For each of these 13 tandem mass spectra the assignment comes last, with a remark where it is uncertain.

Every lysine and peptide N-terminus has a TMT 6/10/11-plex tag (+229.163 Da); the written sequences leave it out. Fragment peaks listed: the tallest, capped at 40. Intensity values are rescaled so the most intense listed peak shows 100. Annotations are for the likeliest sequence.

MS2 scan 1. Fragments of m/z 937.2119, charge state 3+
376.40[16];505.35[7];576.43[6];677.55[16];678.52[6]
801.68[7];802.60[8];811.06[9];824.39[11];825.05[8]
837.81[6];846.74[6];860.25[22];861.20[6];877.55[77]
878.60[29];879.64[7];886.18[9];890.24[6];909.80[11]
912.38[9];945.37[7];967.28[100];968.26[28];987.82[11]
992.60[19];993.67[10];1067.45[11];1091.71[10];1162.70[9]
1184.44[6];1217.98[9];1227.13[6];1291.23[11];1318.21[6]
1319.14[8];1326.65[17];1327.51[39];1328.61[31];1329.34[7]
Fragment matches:
m/z 967.28: b12++
m/z 877.55: y6
m/z 878.60: y6 isotope
m/z 860.25: b10++
m/z 992.60: y7
m/z 677.55: y4
m/z 376.40: y1
m/z 987.82: b5
m/z 909.80: b11++
m/z 824.39: b9++
m/z 1067.45: b14++
m/z 1091.71: y8
m/z 993.67: y7 isotope
m/z 912.38: y13++
m/z 1217.98: b17++
m/z 811.06: y11++
m/z 1162.70: y9
m/z 505.35: y2
m/z 801.68: b3
m/z 678.52: y4 isotope
m/z 576.43: y3
Suggested sequence: TLKGETTTKAVDAETAEK (prob. 0.99)
PTMs: only the fixed ones; From protein: Immunoglobulin G-binding protein G (spg, P06654); Neutral mass: 2808.614 Da; Order not fixed by the main ion series: T1-K3, G4-E5, T8-K9, A13-E14

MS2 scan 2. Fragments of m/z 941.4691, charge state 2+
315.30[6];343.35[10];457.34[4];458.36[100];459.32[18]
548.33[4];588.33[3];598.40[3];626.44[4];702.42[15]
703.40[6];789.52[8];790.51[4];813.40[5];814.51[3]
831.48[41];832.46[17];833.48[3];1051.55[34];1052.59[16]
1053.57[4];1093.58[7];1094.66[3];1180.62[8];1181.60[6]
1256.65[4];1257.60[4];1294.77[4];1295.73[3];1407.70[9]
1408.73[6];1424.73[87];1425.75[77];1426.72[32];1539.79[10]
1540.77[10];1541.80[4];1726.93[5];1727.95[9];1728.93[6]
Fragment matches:
m/z 458.36: b2
m/z 1424.73: y11
m/z 1425.75: y11 isotope
m/z 831.48: y6
m/z 1051.55: b7
m/z 459.32: b2 isotope
m/z 832.46: y6 isotope
m/z 1052.59: b7 isotope
m/z 702.42: y5
m/z 1539.79: y12
m/z 343.35: b1
m/z 1540.77: y12 isotope
m/z 1407.70: y11-NH3
m/z 1180.62: b8
m/z 789.52: b5
m/z 1093.58: y8
m/z 703.40: y5 isotope
m/z 315.30: a1
m/z 1408.73: y11-NH3 isotope
m/z 1181.60: b8 isotope
m/z 813.40: y6-H2O
m/z 626.44: b4
m/z 1294.77: b9
m/z 1256.65: y9
m/z 1257.60: y9 isotope
m/z 790.51: b5 isotope
m/z 1094.66: y8 isotope
m/z 588.33: y4
m/z 598.40: a4
m/z 1295.73: b9 isotope
Suggested sequence: IDPAYFDENWLNR (prob. 0.99)
PTMs: only the fixed ones; From protein: Protein Hook homolog 3 (HOOK3, Q86VS8); Neutral mass: 1880.924 Da; Order not fixed by the main ion series: P3-A4, F6-D7, W10-R13

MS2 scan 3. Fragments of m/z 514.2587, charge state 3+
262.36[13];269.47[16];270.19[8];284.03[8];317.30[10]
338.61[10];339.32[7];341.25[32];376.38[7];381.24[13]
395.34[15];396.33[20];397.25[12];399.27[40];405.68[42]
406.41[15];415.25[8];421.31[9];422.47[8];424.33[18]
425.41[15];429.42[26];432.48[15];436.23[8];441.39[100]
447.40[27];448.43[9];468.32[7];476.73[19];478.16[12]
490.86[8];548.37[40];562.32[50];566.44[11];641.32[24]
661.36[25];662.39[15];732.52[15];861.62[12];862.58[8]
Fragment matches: nothing assigned
Suggested sequence: unassigned
Neutral mass: 1539.754 Da

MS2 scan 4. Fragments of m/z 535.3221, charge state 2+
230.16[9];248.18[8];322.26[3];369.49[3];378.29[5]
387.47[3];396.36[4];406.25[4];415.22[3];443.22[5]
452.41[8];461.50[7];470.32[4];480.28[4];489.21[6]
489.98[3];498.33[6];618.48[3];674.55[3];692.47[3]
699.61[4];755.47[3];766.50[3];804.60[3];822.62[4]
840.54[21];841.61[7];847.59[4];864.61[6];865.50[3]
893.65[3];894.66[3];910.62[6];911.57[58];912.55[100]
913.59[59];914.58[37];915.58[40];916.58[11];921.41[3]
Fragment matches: nothing assigned
Suggested sequence: unknown
Neutral mass: 1068.630 Da

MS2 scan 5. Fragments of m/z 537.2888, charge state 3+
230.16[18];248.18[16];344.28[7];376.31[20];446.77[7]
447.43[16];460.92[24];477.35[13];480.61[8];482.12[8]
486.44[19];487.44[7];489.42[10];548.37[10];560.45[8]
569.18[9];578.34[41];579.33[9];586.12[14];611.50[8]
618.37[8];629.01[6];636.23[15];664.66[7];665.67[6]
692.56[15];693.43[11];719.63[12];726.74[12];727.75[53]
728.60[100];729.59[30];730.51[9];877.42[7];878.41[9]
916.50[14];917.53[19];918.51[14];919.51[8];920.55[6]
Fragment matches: nothing assigned
Suggested sequence: unassigned
Neutral mass: 1608.845 Da

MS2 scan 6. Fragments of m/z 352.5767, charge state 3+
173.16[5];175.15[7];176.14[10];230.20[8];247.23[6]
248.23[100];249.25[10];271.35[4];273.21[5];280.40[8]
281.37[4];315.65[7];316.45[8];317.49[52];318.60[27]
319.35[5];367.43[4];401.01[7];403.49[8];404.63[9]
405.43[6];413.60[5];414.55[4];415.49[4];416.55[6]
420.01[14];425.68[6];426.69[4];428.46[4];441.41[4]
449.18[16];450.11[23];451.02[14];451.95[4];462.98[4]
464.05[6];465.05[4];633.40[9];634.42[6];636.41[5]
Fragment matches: nothing assigned
Suggested sequence: unknown
Neutral mass: 1054.708 Da

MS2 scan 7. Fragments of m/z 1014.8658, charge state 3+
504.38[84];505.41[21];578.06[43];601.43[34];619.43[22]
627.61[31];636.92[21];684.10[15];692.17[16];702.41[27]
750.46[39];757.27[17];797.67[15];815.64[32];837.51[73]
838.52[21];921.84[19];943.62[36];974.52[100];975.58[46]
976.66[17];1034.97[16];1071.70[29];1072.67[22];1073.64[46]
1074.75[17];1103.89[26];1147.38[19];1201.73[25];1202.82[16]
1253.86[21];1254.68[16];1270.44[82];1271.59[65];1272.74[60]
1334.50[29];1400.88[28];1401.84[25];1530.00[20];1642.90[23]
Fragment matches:
m/z 974.52: y7
m/z 504.38: y3
m/z 1270.44: b20++
m/z 837.51: y6
m/z 1272.74: y10
m/z 975.58: y7 isotope
m/z 1073.64: y8
m/z 750.46: y5
m/z 943.62: b6
m/z 601.43: b3
m/z 815.64: b5
m/z 1334.50: b22++
m/z 1071.70: b7
m/z 1400.88: y11 or b10
m/z 702.41: b4
m/z 1103.89: b17++
m/z 1201.73: y9
m/z 1642.90: y13 or b12
m/z 619.43: y4
m/z 1072.67: b7 isotope
m/z 838.52: y6 isotope
m/z 505.41: y3 isotope
m/z 1253.86: b9-H2O
m/z 1530.00: b11
m/z 921.84: b14++
m/z 1147.38: b18++
m/z 1074.75: y8 isotope
m/z 1202.82: y9 isotope
m/z 1034.97: b16++
Suggested sequence: ELETLQQTVEELQAQVHSMDGAK (prob. 0.99)
PTMs: only the fixed ones; From protein: GRIP1-associated protein 1 (GRIPAP1, Q4V328); Neutral mass: 3041.576 Da; Order not fixed by the main ion series: E1-E3, T8-E11, L12-Q13, G21-A22

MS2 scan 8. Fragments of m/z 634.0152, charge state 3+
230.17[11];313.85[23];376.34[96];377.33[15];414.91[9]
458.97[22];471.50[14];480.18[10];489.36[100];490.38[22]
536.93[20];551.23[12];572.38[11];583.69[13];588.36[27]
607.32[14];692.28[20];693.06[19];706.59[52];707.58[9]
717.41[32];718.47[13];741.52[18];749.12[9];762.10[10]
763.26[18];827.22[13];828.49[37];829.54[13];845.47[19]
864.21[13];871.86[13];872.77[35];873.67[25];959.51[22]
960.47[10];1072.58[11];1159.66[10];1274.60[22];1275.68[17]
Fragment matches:
m/z 489.36: y2
m/z 376.34: y1
m/z 706.59: y10++ or b10++
m/z 828.49: y5
m/z 717.41: b4
m/z 588.36: b3
m/z 313.85: y3++
m/z 959.51: b6
m/z 1274.60: b9
m/z 490.38: y2 isotope
m/z 536.93: b7++
m/z 845.47: b5
m/z 763.26: b11++
m/z 741.52: y4
m/z 1275.68: b9 isotope
m/z 377.33: y1 isotope
m/z 718.47: b4 isotope
m/z 829.54: y5 isotope
m/z 1072.58: b7
m/z 1159.66: b8
m/z 960.47: b6 isotope
m/z 480.18: b6++
m/z 414.91: y5++
Suggested sequence: MQVEQNLSDHIK (prob. 0.99)
PTMs: only the fixed ones; From protein: Lysine-specific demethylase 4C (KDM4C, Q9H3R0); Neutral mass: 1899.024 Da; Order not fixed by the main ion series: M1-V3

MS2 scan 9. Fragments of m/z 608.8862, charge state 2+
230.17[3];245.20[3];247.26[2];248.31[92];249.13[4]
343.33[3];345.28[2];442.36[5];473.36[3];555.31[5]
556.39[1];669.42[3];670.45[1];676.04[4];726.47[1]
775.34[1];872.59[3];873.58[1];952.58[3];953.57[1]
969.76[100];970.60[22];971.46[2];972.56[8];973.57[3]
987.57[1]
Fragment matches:
m/z 442.36: b2
m/z 555.31: b3
m/z 343.33: b1
m/z 669.42: b4
m/z 556.39: b3 isotope
m/z 670.45: b4 isotope
Suggested sequence: LVINDGK (prob. 0.55)
Neutral mass: 1215.758 Da

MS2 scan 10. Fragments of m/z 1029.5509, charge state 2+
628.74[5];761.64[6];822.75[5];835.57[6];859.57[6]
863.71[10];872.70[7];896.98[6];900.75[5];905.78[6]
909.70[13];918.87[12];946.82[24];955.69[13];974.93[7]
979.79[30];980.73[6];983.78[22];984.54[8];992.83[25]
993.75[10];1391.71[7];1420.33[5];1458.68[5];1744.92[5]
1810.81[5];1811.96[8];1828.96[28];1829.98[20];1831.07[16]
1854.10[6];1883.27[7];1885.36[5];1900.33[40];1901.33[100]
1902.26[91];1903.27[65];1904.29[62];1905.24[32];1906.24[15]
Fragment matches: nothing assigned
Suggested sequence: not identified
Neutral mass: 2057.087 Da

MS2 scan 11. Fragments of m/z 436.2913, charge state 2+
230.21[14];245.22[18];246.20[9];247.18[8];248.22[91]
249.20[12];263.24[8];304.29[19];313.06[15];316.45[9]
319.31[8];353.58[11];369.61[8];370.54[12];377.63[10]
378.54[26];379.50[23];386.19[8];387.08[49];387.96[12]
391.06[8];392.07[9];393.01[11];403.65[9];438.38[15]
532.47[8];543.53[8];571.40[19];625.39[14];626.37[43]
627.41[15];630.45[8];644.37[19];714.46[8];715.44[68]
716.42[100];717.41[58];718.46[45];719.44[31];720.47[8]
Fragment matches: nothing assigned
Suggested sequence: none found
Neutral mass: 870.568 Da

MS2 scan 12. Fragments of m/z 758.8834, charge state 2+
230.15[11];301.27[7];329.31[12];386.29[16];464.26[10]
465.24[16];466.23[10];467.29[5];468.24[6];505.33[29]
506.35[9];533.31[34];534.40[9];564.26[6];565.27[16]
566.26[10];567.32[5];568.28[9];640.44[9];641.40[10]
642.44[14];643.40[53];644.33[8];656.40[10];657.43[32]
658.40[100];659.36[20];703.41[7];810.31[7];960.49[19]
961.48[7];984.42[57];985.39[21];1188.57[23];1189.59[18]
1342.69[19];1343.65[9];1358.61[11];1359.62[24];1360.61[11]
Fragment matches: nothing assigned
Suggested sequence: unassigned
Neutral mass: 1515.752 Da

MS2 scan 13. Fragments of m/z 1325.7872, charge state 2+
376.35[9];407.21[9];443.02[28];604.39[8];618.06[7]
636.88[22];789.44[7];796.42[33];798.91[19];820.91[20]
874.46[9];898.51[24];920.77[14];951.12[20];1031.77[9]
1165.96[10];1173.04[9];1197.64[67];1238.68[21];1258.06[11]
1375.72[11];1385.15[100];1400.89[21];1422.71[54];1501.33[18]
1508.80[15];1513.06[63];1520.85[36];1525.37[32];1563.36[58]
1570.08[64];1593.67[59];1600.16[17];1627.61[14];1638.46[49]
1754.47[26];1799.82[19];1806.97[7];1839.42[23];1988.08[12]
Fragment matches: nothing assigned
Suggested sequence: no peptide assigned
Neutral mass: 2649.560 Da

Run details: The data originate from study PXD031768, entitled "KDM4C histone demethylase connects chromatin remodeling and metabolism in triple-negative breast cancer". The sample under study is from Homo sapiens. The sample: extract: KDM4C chromatin immunoprecipitation (RIME). Proteolysis was carried out with trypsin. Spectra were recorded on LTQ Orbitrap Velos using CID fragmentation. Fragment tolerance: 0.5 m/z.